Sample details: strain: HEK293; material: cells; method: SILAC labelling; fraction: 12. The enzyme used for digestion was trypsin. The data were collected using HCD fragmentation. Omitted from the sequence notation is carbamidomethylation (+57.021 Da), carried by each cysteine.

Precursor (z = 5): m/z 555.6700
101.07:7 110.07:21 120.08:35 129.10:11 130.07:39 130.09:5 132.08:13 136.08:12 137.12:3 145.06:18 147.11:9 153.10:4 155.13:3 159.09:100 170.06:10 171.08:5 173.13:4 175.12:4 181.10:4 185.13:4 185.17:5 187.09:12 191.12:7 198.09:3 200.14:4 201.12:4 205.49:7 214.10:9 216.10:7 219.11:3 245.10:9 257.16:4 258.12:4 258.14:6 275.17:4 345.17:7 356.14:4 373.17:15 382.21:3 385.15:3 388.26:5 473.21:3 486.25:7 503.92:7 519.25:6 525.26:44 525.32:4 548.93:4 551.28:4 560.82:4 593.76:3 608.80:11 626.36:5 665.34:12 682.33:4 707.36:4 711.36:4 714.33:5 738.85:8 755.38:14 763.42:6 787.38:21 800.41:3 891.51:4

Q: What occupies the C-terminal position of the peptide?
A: K, that is, lysine.

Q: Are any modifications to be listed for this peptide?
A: Yes, the peptide has oxidation on M13.

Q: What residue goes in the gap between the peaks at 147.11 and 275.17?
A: Difference 128.06, in line with glutamine (Q) (residue mass 128.06).

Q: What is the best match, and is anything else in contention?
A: WWIVGSAWSGAPM(ox)IDNSHHTHLQK
Certainty: 99%
Next best: none

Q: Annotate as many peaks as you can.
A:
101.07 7 imm. Q
110.07 21 imm. H
120.08 35 ?
129.10 11 y1-H2O
130.07 39 ?
130.09 5 y1-NH3
132.08 13 ?
136.08 12 ?
137.12 3 ?
145.06 18 GS internal
147.11 9 y1
153.10 4 ?
155.13 3 ?
159.09 100 imm. W
170.06 10 ?
171.08 5 ?
173.13 4 ?
175.12 4 ?
181.10 4 ?
185.13 4 ?
185.17 5 ?
187.09 12 ?
191.12 7 ?
198.09 3 GSA-H2O internal
200.14 4 ?
201.12 4 ?
205.49 7 ?
214.10 9 ?
216.10 7 GSA internal
219.11 3 ?
245.10 9 PM(ox) internal
257.16 4 y2-H2O
258.12 4 AW internal
258.14 6 y2-NH3
275.17 4 y2
345.17 7 a2
356.14 4 ?
373.17 15 b2
382.21 3 y6++
385.15 3 ?
388.26 5 y3
473.21 3 PM(ox)ID internal
486.25 7 b3
503.92 7 ?
519.25 6 ?
525.26 44 y13+++
525.32 4 y4
548.93 4 y14+++
551.28 4 y9++
560.82 4 ?
593.76 3 ?
608.80 11 y10++
626.36 5 y5
665.34 12 y11++
682.33 4 ?
707.36 4 ?
711.36 4 b6-H2O
714.33 5 ?
738.85 8 y12++
755.38 14 y13-CH4SO++
763.42 6 y6
787.38 21 y13++
800.41 3 b7
891.51 4 ?

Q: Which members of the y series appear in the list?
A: y1, y2, y3, y4, y5, y6, y9, y10, y11, y12, y13 and y14.